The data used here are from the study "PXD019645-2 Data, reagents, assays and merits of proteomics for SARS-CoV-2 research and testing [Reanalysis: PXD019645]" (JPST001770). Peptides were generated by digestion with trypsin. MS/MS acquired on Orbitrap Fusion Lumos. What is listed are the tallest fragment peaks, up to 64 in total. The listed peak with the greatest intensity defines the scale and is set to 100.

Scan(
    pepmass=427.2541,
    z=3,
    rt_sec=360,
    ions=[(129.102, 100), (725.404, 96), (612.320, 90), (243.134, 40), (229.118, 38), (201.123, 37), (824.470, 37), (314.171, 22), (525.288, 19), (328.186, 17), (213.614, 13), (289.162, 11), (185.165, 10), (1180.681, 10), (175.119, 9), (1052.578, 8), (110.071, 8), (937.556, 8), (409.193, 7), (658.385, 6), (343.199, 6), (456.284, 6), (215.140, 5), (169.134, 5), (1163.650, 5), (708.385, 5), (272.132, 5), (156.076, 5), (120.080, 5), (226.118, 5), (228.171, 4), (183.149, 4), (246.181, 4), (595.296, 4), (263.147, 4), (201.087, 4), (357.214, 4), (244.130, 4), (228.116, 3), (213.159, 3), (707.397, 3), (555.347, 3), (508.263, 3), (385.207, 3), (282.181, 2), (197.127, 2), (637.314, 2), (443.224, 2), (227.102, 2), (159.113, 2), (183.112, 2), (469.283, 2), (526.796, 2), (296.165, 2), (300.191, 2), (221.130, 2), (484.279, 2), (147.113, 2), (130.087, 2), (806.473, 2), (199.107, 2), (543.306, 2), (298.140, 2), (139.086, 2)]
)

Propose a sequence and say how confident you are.
#1 VKDLVLSVHNR (prob. 99%)

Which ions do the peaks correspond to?
725.40 = y6, 612.32 = y5, 229.12 = DL internal, 201.12 = LS internal, 824.47 = y7, 525.29 = y4, 328.19 = DLV internal, 213.61 = y3++, 289.16 = y2, 185.17 = LV-CO internal, 1180.68 = y10, 175.12 = y1, 1052.58 = y9, 110.07 = imm H, 937.56 = y8, 409.19 = y3-NH3, 343.20 = b3, 456.28 = b4, 1163.65 = y10-NH3, 708.39 = y6-NH3, 272.13 = y2-NH3, 228.17 = b2, 595.30 = y5-NH3, 263.15 = y4++, 357.21 = KDL internal, 244.13 = KD internal, 213.16 = LV internal, 707.40 = y6-H2O, 555.35 = b5, 508.26 = y4-NH3, 282.18 = VLS-H2O internal, 183.11 = LS-H2O internal, 469.28 = y8++, 526.80 = y9++, 300.19 = VLS internal

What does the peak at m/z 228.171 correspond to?
Identity of m/z 228.171: b2 - the first 2 residues (VK), charge 1+.

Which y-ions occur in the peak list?
y1, y2, y3, y4, y5, y6, y7, y8, y9 and y10.